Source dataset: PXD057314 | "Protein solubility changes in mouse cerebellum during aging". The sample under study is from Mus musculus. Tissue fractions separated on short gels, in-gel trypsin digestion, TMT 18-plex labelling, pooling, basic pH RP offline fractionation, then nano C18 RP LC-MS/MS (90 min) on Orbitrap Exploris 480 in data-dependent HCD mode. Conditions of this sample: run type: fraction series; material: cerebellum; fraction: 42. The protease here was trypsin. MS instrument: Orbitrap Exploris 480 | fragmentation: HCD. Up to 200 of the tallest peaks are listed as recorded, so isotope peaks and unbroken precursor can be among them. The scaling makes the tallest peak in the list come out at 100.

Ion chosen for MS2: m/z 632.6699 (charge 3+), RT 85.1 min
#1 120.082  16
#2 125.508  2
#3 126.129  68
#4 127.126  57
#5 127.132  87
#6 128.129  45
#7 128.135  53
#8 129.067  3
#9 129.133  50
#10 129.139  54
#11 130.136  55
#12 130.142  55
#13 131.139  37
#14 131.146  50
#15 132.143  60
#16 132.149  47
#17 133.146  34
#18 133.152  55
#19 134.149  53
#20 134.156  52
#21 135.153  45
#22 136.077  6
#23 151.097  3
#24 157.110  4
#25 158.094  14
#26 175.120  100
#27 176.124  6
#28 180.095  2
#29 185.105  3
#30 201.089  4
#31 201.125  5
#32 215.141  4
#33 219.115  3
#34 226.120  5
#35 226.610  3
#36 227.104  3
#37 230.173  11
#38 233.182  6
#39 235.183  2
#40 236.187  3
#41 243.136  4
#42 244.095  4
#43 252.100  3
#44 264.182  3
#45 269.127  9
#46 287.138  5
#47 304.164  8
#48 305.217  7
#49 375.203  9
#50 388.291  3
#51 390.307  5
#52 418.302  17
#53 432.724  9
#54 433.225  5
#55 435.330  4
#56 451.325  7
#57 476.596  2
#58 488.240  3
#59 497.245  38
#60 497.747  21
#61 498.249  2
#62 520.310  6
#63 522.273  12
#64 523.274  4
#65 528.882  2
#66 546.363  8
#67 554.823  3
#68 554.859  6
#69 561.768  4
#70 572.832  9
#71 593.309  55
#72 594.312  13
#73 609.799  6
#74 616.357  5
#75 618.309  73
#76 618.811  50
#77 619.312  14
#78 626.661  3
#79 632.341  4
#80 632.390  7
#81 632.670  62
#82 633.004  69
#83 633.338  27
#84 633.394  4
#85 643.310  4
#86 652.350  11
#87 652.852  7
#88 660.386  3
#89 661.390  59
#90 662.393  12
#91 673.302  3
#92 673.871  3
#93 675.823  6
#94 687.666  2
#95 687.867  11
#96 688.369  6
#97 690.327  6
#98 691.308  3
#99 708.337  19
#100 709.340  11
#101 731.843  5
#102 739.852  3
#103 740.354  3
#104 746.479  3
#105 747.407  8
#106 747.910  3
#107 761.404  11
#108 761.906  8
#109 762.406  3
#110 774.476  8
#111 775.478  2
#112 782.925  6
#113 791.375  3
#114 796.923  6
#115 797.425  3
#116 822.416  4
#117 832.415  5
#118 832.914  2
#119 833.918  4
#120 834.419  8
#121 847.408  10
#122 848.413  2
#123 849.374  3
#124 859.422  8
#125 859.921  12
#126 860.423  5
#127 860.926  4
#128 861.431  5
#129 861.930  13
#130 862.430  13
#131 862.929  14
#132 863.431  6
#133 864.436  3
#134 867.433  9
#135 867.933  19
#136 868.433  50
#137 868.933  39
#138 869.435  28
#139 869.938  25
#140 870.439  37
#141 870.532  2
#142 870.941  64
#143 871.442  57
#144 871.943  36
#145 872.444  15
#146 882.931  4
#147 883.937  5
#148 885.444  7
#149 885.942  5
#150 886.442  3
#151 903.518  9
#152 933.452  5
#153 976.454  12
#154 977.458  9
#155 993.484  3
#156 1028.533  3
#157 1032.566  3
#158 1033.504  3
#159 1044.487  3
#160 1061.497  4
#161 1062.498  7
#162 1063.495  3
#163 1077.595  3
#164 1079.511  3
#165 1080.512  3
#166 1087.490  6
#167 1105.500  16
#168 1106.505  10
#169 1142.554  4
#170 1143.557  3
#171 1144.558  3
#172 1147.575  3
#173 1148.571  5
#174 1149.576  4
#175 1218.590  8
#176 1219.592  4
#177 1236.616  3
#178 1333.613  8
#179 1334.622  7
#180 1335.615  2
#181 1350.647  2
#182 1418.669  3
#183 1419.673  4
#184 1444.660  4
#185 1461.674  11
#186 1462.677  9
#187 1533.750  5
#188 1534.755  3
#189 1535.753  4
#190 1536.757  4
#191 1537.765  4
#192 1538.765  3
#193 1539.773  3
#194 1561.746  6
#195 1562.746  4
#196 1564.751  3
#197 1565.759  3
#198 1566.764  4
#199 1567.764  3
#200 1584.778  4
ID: [TMTpro]-LQDLEERDAFAER, probability 0.99
Calculated mass: 1894.9709 Da | Error: +8.9 ppm | Share of listed intensity explained: 71% | Bond coverage: 12 of 12 | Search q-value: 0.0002 | Observed mass: 1894.988 Da | Order not shown by the fragments: none
Fragment matches: 175.120 -> y1; 304.164 -> y2; 375.203 -> y3; 522.273 -> y4; 593.309 -> y5; 708.337 -> y6; 432.724 -> y7^2; 993.484 -> y8; 497.245 -> y8^2; 561.768 -> y9^2; 618.309 -> y10^2; 1350.647 -> y11; 675.823 -> y11^2; 739.852 -> y12^2; 418.302 -> b1; 546.363 -> b2; 661.390 -> b3; 774.476 -> b4; 903.518 -> b5; 1032.566 -> b6; 652.350 -> b8^2; 687.867 -> b9^2; 761.404 -> b10^2; 796.923 -> b11^2; 157.110 -> y1-18; 158.094 -> y1-17; 287.138 -> y2-17; 690.327 -> y6-18; 691.308 -> y6-17; 847.408 -> y7-17; 976.454 -> y8-17; 488.240 -> y8-18^2; 1105.500 -> y9-17; 1218.590 -> y10-17; 609.799 -> y10-17^2; 1333.613 -> y11-17; 1461.674 -> y12-17; 390.307 -> a1; 746.479 -> a4; 626.661 -> prec-18^3; 632.670 -> prec^3; 201.089 -> int AE; 215.141 -> int LE-28; 219.115 -> int AF; 243.136 -> int LE; 244.095 -> int QD; 120.082 -> immonium F; 305.217 -> intact tag; 126.129 -> tag reporter; 127.126 -> tag reporter; 127.132 -> tag reporter; 128.129 -> tag reporter; 128.135 -> tag reporter; 129.133 -> tag reporter; 129.139 -> tag reporter; 130.136 -> tag reporter; 130.142 -> tag reporter; 131.139 -> tag reporter; 131.146 -> tag reporter; 132.143 -> tag reporter; 132.149 -> tag reporter; 133.146 -> tag reporter; 133.152 -> tag reporter; 134.149 -> tag reporter; 134.156 -> tag reporter; 135.153 -> tag reporter; 176.124 -> y1 13C; 433.225 -> y7^2 13C; 497.747 -> y8^2 13C; 498.249 -> y8^2 13C2; 523.274 -> y4 13C; 594.312 -> y5 13C; 618.811 -> y10^2 13C; 619.312 -> y10^2 13C2; 633.004 -> prec^3 13C; 633.338 -> prec^3 13C2; 652.852 -> b8^2 13C; 662.393 -> b3 13C; 688.369 -> b9^2 13C; 709.340 -> y6 13C; 740.354 -> y12^2 13C; 761.906 -> b10^2 13C; 762.406 -> b10^2 13C2; 775.478 -> b4 13C; 797.425 -> b11^2 13C; 848.413 -> y7-17 13C; 977.458 -> y8-17 13C; 1106.505 -> y9-17 13C; 1219.592 -> y10-17 13C; 1334.622 -> y11-17 13C; 1335.615 -> y11-17 13C2; 1462.677 -> y12-17 13C